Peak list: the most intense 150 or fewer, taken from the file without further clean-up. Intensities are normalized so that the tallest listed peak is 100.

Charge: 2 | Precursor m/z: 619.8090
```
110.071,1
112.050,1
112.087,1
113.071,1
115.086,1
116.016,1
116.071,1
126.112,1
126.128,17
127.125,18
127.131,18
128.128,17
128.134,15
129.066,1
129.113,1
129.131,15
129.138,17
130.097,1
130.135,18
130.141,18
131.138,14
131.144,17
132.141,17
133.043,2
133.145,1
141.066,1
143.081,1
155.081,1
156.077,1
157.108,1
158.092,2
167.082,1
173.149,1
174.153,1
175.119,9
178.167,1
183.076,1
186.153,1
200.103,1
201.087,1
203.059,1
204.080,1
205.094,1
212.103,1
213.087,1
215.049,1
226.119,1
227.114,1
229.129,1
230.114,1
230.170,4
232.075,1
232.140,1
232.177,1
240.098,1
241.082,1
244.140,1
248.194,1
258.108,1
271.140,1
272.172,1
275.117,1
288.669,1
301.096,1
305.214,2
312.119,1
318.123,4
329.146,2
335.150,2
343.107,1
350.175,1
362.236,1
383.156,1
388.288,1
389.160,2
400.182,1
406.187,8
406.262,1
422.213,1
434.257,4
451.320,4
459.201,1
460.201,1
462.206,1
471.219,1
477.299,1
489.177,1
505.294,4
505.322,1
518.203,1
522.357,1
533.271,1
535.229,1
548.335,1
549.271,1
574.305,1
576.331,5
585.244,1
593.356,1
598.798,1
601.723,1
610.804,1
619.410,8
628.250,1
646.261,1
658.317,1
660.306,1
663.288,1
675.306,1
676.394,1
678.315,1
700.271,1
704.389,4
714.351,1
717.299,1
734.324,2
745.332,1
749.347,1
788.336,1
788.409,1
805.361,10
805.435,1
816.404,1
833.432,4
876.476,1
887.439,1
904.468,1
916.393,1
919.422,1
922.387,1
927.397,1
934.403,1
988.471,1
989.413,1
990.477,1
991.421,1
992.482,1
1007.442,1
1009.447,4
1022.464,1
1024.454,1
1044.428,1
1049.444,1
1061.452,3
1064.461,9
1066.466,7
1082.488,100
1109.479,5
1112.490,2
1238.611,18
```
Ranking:
1. [TMTpro]-EAAQEAC[Carbamidomethyl]R	0.99
Bonds covered: 7 of 7; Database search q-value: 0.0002; From protein: Mitochondrial intermediate peptidase (Mipep, A6H611); Position in protein: 134-141; Organism: Mus musculus; Residues the ladder does not order: none
Interpreted peaks:
- Imm-R-NH3, 112.087
- reporter ion, 126.128
- reporter ion, 127.125
- reporter ion, 127.131
- reporter ion, 128.128
- reporter ion, 128.134
- Imm-R, 129.113
- reporter ion, 129.131
- reporter ion, 129.138
- reporter ion, 130.135
- reporter ion, 130.141
- reporter ion, 131.138
- reporter ion, 131.144
- reporter ion, 132.141
- Imm-C(cam), 133.043
- reporter ion, 133.145
- y1-H2O, 157.108
- y1-NH3, 158.092
- y1, 175.119
- AAQ internal, 271.140
- cleaved tag, 305.214
- y2-NH3, 318.123
- AQE internal, 329.146
- y2, 335.150
- y3-NH3, 389.160
- AAQE internal, 400.182
- y3, 406.187
- a1, 406.262
- b1, 434.257
- a2, 477.299
- QEAC[Carbamidomethyl] internal, 489.177
- b2, 505.294
- y4-NH3, 518.203
- y4, 535.229
- a3, 548.335
- b3, 576.331
- parent-H2O++, 610.804
- y5-NH3, 646.261
- y5, 663.288
- a4, 676.394
- b4, 704.389
- y6-NH3, 717.299
- y6, 734.324
- y7-NH3, 788.336
- y7, 805.361
- a5, 805.435
- b5-NH3, 816.404
- b5, 833.432
- a6, 876.476
- b6-NH3, 887.439
- b6, 904.468
- parent, 1238.611

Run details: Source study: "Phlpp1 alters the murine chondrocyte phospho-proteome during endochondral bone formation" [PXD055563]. The biological material was derived from Mus musculus. Conditions of this sample: material: chondrocytes; extract: total protein (unenriched); fraction: 07. The enzyme used for digestion was trypsin. Which instrument? Orbitrap Fusion Lumos.